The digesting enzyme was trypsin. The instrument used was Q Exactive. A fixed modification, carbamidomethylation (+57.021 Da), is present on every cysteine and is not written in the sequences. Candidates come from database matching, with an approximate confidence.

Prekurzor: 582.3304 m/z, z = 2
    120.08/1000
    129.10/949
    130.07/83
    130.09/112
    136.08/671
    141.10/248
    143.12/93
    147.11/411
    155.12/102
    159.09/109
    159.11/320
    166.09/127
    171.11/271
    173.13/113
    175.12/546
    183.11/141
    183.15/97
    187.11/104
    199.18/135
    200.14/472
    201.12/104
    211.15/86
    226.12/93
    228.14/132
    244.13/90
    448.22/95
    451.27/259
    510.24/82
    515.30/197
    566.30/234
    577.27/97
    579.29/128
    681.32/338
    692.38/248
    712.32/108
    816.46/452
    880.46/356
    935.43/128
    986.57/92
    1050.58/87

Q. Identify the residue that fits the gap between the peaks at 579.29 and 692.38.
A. The match is leucine or isoleucine (L/I): gap 113.09, residue mass 113.08.

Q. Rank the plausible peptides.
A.
1. LGLSTLIM(+15.99)GSR (prob. 0.99)

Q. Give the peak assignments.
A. 143.12 = a2, 171.11 = b2, 175.12 = y1, 515.30 = y5-CH4SO, 579.29 = y5, 692.38 = y6, 816.46 = y8-CH4SO, 880.46 = y8, 986.57 = y10-CH4SO, 1050.58 = y10